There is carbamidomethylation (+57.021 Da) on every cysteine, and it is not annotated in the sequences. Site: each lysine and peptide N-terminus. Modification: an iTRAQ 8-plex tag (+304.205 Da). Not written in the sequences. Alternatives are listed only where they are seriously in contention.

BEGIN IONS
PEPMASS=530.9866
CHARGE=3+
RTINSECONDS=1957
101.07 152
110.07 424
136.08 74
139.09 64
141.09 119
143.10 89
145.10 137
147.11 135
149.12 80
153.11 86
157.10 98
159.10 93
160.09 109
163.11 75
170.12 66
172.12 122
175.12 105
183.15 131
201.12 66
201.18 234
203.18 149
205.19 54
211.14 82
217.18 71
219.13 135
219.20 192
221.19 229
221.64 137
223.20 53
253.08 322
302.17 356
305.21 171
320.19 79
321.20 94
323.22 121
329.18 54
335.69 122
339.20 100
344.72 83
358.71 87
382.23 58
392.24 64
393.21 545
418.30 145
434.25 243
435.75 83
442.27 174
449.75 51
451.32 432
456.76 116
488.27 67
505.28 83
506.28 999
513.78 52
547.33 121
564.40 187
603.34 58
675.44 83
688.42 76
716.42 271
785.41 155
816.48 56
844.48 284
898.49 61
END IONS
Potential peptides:
  HLN(deam)DIQLK at M+1: 0.90
PTMs: deamidation on N3
Formula: C57[13C]14H120N18[15N]2O20
From protein: Nucleosome assembly protein 1-like 4 (C7M84_011268, A0A423T1L6)
Taxon: Penaeus vannamei
Measured neutral mass: 1589.938 Da (M+1 peak)
Order taken from the database: L2-N3
Ion assignments:
101.07: imm Q
110.07: imm H
221.64: b1^2
335.69: b3^2
393.21: b4^2
442.27: b1
449.75: b5^2
451.32: y1
513.78: b6^2
564.40: y2
675.44: y3-NH3
785.41: b4
898.49: b5

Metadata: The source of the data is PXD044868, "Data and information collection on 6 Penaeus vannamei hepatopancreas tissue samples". The specimen is from Penaeus vannamei. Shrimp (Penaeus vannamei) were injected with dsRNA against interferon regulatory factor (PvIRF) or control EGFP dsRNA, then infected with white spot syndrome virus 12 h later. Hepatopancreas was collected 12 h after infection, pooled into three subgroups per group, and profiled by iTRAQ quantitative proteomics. Sample details: material: hepatopancreas; treatment: white spot syndrome virus infection; time: 12 h post infection. Cleaved with trypsin. The experiment used Q Exactive HF as its mass spectrometer.